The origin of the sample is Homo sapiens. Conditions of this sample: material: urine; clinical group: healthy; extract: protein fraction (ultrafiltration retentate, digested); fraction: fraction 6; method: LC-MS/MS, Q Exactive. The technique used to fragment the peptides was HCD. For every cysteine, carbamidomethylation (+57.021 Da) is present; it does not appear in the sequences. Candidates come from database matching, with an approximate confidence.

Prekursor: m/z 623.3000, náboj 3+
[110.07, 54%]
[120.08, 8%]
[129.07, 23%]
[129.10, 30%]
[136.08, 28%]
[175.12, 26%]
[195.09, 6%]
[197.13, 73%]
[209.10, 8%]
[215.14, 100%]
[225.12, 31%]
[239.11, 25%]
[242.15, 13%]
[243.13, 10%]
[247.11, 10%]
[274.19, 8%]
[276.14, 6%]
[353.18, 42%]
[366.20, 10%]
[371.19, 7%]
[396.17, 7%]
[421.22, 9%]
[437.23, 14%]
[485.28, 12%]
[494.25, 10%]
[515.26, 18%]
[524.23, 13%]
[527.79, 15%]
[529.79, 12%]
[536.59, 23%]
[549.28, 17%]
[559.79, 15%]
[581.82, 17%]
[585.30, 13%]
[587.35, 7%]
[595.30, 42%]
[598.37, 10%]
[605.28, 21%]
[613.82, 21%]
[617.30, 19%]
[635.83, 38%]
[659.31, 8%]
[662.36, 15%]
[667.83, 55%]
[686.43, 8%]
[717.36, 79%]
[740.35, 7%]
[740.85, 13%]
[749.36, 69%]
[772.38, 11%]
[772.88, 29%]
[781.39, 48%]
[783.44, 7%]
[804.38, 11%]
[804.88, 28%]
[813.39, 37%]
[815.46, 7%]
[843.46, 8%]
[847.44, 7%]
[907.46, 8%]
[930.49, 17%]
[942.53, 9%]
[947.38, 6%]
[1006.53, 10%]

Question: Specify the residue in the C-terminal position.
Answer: Residue: arginine (R).

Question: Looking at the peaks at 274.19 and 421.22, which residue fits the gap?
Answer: That is a gap of 147.03, so it matches methionine (M) with oxidation (residue mass 147.04).

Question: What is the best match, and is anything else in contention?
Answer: EIQYTDRDGQLQM[Oxidation]VR
Assignment confidence: 90%
Not ruled out: none

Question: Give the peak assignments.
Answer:
- imm Y, 136.08
- y1, 175.12
- a2, 215.14
- b2-H2O, 225.12
- int. IQ, 242.15
- b2, 243.13
- y2, 274.19
- b3-H2O, 353.18
- b3, 371.19
- y3, 421.22
- y4-CH4SO, 485.28
- y9-CH4SO^2+, 527.79
- y4, 549.28
- y9^2+, 559.79
- y10-CH4SO^2+, 585.30
- y5-CH4SO, 598.37
- y10^2+, 617.30
- y11-CH4SO^2+, 635.83
- y11-NH3^2+, 659.31
- y5, 662.36
- y11^2+, 667.83
- y12-CH4SO^2+, 717.36
- y12-H2O^2+, 740.35
- y12-NH3^2+, 740.85
- y12^2+, 749.36
- y13-CH4SO^2+, 781.39
- y7-CH4SO, 783.44
- y13-H2O^2+, 804.38
- y13-NH3^2+, 804.88
- y13^2+, 813.39
- y7, 847.44

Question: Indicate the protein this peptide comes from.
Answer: Tenascin-X (TNXB, P22105), residues 1912 to 1926.

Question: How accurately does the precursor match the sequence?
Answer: Theory gives m/z 623.3037; the error is then -6.0 ppm.

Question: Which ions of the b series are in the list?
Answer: b2 and b3.